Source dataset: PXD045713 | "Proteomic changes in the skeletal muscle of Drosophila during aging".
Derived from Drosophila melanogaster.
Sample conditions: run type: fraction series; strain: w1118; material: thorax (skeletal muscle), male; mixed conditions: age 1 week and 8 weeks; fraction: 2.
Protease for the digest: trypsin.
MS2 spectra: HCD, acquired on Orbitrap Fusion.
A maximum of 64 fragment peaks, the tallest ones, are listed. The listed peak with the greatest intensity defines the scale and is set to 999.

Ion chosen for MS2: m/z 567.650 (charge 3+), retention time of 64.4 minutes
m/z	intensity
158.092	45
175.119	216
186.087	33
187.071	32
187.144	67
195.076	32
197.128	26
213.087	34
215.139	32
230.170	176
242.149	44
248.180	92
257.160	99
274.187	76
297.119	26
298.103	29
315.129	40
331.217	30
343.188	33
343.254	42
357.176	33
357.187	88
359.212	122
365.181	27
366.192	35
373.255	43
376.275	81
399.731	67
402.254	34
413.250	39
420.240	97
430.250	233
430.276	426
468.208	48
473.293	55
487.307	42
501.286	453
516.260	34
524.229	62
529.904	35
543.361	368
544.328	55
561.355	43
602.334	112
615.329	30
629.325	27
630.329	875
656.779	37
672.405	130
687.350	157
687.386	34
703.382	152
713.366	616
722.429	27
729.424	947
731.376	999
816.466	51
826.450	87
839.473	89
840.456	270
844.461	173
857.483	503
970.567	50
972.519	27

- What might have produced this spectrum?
  [+229.1629]-EAAETLQGEIGVVR
P(correct): 99%

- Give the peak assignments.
  * 175.119 = y(1) +R
* 274.187 = y(2) +V
* 373.255 = y(3) +V
* 430.276 = y(4) +G
* 543.361 = y(5) +I
* 672.405 = y(6) +E
* 729.424 = y(7) +G
* 857.483 = y(8) +Q
* 970.567 = y(9) +L
* 359.212 = b(1) +[+229.1629]-E
* 430.250 = b(2) +A
* 501.286 = b(3) +A
* 630.329 = b(4) +E
* 731.376 = b(5) +T
* 844.461 = b(6) +L
* 972.519 = b(7) +Q
* 158.092 = y(1)-NH3
* 257.160 = y(2)-NH3
* 413.250 = y(4)-NH3
* 839.473 = y(8)-H2O
* 840.456 = y(8)-NH3
* 420.240 = y(8)-H2O^2
* 713.366 = b(5)-H2O
* 826.450 = b(6)-H2O
* 331.217 = a(1)
* 402.254 = a(2)
* 473.293 = a(3)
* 602.334 = a(4)
* 703.382 = a(5)
* 816.466 = a(6)
* 186.087 = int QG
* 187.071 = int GE
* 187.144 = int TL-CO
* 197.128 = int TL-H2O
* 215.139 = int TL
* 242.149 = int LQ
* 297.119 = int QGE-H2O
* 315.129 = int QGE
* 357.176 = int GEIG
* 230.170 = tag ion

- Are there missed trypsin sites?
  No site was missed.